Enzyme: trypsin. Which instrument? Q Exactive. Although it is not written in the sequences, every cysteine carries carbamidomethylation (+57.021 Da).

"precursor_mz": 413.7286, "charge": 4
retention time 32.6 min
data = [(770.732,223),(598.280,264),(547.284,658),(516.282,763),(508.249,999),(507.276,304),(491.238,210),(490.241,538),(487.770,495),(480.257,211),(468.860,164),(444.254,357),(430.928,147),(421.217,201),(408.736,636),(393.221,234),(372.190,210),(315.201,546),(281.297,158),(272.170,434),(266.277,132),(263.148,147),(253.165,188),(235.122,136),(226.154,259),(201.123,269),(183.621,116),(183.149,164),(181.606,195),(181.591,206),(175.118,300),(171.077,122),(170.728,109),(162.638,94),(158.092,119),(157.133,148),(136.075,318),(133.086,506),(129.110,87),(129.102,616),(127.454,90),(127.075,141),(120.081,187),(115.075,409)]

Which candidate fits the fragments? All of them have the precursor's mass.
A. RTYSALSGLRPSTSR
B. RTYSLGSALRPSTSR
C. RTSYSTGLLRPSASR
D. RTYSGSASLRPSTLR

Answer: B

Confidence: high
Assignments: {"y1 +R": 175.118, "y5": 547.284, "y7^2 +LR": 408.736, "y8^2 +A": 444.254, "y9^2 +S": 487.770, "y10^2 +G": 516.282, "b3 +RTY": 421.217, "b4 +S": 508.249, "y1-17": 158.092, "y10-18^2": 507.276, "b4-18": 490.241, "a3": 393.221, "a4": 480.257, "int SL": 201.123, "imm(Y)": 136.075}